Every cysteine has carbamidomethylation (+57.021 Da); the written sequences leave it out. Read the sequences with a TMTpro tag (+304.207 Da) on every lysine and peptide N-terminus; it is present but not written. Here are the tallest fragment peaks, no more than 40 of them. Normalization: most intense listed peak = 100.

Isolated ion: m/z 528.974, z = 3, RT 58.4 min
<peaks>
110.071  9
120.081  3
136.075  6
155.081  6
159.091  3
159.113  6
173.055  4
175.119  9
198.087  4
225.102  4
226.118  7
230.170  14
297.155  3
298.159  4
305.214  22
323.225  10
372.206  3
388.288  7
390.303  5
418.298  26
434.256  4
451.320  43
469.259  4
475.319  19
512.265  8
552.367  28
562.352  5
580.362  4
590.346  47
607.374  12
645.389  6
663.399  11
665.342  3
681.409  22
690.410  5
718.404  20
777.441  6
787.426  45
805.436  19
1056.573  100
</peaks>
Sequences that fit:
* LGDQSVETK | firm
Monoisotopic mass: 1583.9016 Da; Explained intensity: 58%; Backbone bonds with an ion: 8 of 8
Matched peaks: y1 (451.320), y2 (552.367), y3 (681.409), y5++ (434.256), b1 (418.298), b2 (475.319), b3 (590.346), b4 (718.404), b5 (805.436), y3-H2O (663.399), b5-H2O (787.426), a1 (390.303), a3 (562.352), a4 (690.410), a5 (777.441), int GD (173.055), whole tag (305.214)

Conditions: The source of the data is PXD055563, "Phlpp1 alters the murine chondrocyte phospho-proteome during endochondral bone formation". The sample under study is from Mus musculus. Sample conditions: material: chondrocytes; extract: total protein (unenriched); fraction: 01. Peptides were generated by digestion with trypsin. These spectra were measured on Orbitrap Fusion Lumos.